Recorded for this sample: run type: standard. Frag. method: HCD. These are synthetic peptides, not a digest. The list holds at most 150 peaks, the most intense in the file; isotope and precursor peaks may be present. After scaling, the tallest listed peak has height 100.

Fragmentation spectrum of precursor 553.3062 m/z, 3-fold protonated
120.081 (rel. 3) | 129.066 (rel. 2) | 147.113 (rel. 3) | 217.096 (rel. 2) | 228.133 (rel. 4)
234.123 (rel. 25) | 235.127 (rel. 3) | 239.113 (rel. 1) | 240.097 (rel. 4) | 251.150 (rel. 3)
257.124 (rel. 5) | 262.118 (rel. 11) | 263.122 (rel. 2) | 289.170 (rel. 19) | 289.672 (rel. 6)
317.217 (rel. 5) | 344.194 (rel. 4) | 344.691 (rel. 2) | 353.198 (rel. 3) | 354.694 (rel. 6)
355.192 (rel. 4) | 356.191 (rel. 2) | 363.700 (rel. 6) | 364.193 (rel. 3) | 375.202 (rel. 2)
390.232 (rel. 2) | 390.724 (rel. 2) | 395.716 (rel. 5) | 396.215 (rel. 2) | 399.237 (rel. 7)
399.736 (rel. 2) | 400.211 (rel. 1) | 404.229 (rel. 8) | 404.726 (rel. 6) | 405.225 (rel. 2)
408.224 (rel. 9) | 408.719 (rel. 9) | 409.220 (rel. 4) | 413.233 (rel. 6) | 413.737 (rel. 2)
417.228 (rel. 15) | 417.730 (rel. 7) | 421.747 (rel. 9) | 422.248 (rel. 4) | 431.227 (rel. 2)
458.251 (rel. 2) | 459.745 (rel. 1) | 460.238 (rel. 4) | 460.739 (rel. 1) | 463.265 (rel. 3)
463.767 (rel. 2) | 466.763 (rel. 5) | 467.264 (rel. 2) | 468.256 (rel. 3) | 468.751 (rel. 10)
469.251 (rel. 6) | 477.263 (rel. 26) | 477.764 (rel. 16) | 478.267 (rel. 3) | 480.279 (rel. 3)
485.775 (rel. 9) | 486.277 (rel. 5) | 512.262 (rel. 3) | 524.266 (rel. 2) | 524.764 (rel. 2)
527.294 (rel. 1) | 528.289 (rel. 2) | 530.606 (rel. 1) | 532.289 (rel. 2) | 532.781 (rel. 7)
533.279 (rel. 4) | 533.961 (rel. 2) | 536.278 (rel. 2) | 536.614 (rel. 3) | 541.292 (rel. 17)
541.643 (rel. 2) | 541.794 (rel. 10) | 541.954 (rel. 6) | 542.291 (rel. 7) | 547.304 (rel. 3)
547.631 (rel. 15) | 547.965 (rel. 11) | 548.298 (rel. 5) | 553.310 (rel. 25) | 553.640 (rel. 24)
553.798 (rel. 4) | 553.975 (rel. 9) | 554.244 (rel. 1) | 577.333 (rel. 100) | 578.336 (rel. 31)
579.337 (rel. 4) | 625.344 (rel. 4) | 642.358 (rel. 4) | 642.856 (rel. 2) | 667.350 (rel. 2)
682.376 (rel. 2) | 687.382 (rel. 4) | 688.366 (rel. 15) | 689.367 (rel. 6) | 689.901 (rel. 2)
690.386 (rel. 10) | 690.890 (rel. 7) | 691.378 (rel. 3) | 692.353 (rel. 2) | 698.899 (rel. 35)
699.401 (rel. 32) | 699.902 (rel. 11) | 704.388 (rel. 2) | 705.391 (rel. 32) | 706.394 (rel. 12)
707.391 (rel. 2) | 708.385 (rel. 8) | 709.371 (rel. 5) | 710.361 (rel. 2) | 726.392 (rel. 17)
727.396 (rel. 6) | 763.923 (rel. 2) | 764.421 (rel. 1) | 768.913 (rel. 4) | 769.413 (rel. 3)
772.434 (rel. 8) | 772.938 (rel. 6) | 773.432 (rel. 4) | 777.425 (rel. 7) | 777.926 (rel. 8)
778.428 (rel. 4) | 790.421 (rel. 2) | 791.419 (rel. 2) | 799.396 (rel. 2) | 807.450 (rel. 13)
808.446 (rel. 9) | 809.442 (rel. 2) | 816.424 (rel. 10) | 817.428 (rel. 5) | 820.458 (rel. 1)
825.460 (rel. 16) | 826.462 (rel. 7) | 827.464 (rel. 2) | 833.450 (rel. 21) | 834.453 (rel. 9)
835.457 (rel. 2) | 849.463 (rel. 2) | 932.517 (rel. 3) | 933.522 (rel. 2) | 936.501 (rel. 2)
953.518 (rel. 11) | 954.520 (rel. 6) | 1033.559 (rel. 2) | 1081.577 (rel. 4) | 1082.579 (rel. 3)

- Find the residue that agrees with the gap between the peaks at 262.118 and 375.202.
  That is a gap of 113.084, so it matches leucine or isoleucine (L/I) (residue mass 113.084).

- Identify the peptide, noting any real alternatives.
  NFLHLTVQQPYGLK
Assignment confidence: 99%

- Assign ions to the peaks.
  Imm-F (120.08), y1 (147.11), VQ internal (228.13), a2 (234.12), a2 M+1 (235.13), LH internal (251.15), QQ internal (257.12), b2 (262.12), b2 M+1 (263.12), y5^2+ (289.17), y5^2+ M+1 (289.67), y3 (317.22), y6^2+ (353.20), b6-18^2+ (354.69), VQQ internal (356.19), b6^2+ (363.70), b3 (375.20), b7-18^2+ (404.23), b7-18^2+ M+1 (404.73), b7-18^2+ M+2 (405.23), y7-17^2+ (408.72), y7-17^2+ M+1 (409.22), b7^2+ (413.23), b7^2+ M+1 (413.74), y7^2+ (417.23), y7^2+ M+1 (417.73), PYGL internal (431.23), y8-17^2+ (458.25), y8^2+ (466.76), y8^2+ M+1 (467.26), b8-18^2+ (468.26), b8-17^2+ (468.75), b8-17^2+ M+1 (469.25), b8^2+ (477.26), b8^2+ M+1 (477.76), b8^2+ M+2 (478.27), y4 (480.28), b4 (512.26), b9-18^2+ (532.29), b9-17^2+ (532.78), b9-17^2+ M+1 (533.28), b9^2+ (541.29), b9^2+ M+1 (541.79), b9^2+ M+2 (542.29), precursor-18^3+ (547.30), precursor-17^3+ (547.63), precursor-17^3+ M+1 (547.97), precursor-17^3+ M+2 (548.30), precursor^3+ (553.31), precursor^3+ M+1 (553.64), precursor^3+ M+2 (553.98), y5 (577.33), y5 M+1 (578.34), y5 M+2 (579.34), b5 (625.34), y11^2+ (642.36), y11^2+ M+1 (642.86), y6-17 (688.37), y6-17 M+1 (689.37), y12-18^2+ (689.90), y12-17^2+ (690.39), y12-17^2+ M+1 (690.89), y12^2+ (698.90), y12^2+ M+1 (699.40), y12^2+ M+2 (699.90), y6 (705.39), y6 M+1 (706.39), b6-18 (708.39), b6-17 (709.37), b6 (726.39), b6 M+1 (727.40), y13-17^2+ (763.92), y13-17^2+ M+1 (764.42), y13^2+ (772.43), y13^2+ M+1 (772.94), y13^2+ M+2 (773.43), b7-18 (807.45), b7-18 M+1 (808.45), b7-18 M+2 (809.44), y7-17 (816.42), y7-17 M+1 (817.43), b7 (825.46), b7 M+1 (826.46), b7 M+2 (827.46), y7 (833.45), y7 M+1 (834.45), y7 M+2 (835.46), y8 (932.52), y8 M+1 (933.52), b8 (953.52), b8 M+1 (954.52), y9 (1033.56), b9 (1081.58), b9 M+1 (1082.58)

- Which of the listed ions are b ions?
  b2, b3, b4, b5, b6, b7, b8 and b9.

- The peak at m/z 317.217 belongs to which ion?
  The ion at m/z 317.217 is y3, corresponding to the last 3 residues (GLK), charge 1+.

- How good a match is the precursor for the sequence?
  Theoretical m/z = 553.3069, thus error = -1.2 ppm.

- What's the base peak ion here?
  Peak m/z 577.333 -> y5: the last 5 residues (PYGLK), charge 1+.